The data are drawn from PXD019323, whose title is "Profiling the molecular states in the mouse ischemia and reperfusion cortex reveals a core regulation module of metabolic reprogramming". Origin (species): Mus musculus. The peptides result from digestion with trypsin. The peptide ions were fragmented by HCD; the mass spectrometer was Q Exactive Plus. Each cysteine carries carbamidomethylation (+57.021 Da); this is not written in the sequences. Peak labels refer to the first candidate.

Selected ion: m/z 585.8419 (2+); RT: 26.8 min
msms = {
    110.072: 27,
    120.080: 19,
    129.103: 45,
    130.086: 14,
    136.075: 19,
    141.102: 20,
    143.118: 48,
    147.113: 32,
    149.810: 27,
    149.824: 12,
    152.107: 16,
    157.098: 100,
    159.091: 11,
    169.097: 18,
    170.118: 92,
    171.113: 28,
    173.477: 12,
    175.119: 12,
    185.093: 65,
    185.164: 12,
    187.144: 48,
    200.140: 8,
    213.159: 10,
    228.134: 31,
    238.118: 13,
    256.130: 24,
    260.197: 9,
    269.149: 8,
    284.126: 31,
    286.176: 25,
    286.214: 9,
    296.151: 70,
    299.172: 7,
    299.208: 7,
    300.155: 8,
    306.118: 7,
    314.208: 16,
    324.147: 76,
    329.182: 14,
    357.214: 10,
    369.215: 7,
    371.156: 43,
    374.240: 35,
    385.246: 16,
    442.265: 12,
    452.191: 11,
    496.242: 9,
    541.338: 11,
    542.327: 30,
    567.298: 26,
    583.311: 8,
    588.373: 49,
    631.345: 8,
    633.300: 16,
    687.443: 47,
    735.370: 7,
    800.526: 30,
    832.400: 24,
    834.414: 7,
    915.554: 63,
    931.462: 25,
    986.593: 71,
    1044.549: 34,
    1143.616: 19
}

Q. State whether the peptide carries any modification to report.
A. Yes, it bears hydroxyisobutyrylation on K7.

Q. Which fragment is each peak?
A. y(1)-H2O+ at 129.103 | y(1)-NH3+ at 130.086 | int PA-CO at 141.102 | y(1)+ at 147.113 | a(2)+ at 157.098 | int PA at 169.097 | b(2)+ at 185.093 | int IV-CO at 185.164 | int IV at 213.159 | a(3)+ at 228.134 | b(3)-H2O+ at 238.118 | b(3)+ at 256.130 | y(2)+ at 260.197 | int PAD at 284.126 | int VK[hydroxyisobutyryl]-CO at 286.214 | int ADI at 300.155 | int VK[hydroxyisobutyryl] at 314.208 | int K[hydroxyisobutyryl]N at 329.182 | y(3)-NH3+ at 357.214 | b(4)+ at 371.156 | y(3)+ at 374.240 | int K[hydroxyisobutyryl]NL at 442.265 | int IVK[hydroxyisobutyryl]N at 541.338 | y(9)++ at 542.327 | b(6)+ at 583.311 | y(4)+ at 588.373 | y(5)+ at 687.443 | y(6)+ at 800.526 | y(7)+ at 915.554 | y(8)+ at 986.593

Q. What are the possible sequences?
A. SPADIVK[hydroxyisobutyryl]NLK
Conf.: 90%

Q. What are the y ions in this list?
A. y1, y2, y3, y4, y5, y6, y7, y8 and y9.

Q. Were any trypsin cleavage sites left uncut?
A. There are none.